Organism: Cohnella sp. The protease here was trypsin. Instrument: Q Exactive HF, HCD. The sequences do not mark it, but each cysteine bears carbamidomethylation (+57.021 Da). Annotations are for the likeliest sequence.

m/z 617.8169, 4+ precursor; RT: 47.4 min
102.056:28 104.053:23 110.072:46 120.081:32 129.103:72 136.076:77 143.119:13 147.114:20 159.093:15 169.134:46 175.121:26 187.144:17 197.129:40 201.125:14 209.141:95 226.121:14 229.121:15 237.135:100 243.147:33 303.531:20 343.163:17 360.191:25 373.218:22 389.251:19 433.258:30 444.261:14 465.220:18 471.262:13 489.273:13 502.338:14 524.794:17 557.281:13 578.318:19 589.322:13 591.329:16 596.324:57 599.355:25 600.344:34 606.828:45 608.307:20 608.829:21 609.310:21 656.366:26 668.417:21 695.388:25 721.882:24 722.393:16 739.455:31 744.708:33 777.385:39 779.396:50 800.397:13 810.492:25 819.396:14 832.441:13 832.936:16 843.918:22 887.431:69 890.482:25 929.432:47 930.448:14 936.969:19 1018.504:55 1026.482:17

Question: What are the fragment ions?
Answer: 175.121 = y1+ +R; 373.218 = y3+ +PT; 444.261 = y4+ +A; 591.329 = y5+ +F; 777.385 = y7+ +GE; 890.482 = y8+ +L; 578.318 = y10++ +HK; 606.828 = y11++ +G; 656.366 = y12++ +V; 721.882 = y13++ +M; 779.396 = y14++ +D; 843.918 = y15++ +E; 887.431 = y16++ +S; 936.969 = y17++ +V; 1018.504 = y18++ +Y; 744.708 = y20+++ +PV; 237.135 = b2+ +HV; 433.258 = b4+ +PV; 596.324 = b5+ +Y; 695.388 = b6+ +V; 1026.482 = b9+ +SED; 930.448 = b17-H2O++; 209.141 = a2+; 169.134 = int VP-CO; 197.129 = int VP; 360.191 = int PVY; 102.056 = imm E; 104.053 = imm M; 110.072 = imm H; 120.081 = imm F; 136.076 = imm Y

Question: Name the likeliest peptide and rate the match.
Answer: {"HVPVYVSEDMVGHKLGEFAPTR": "almost certain, 99%"}

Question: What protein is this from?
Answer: Small ribosomal subunit protein uS19 (rpsS, A0A3D9HUL0, Cohnella phaseoli), residues 57 to 78; the same sequence is also encoded elsewhere (other genes: 1).

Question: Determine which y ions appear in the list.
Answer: y1, y3, y4, y5, y7, y8, y10, y11, y12, y13, y14, y15, y16, y17, y18 and y20.

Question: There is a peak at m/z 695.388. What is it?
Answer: The ion b6+ accounts for m/z 695.388: the first 6 residues (HVPVYV), charge 1+.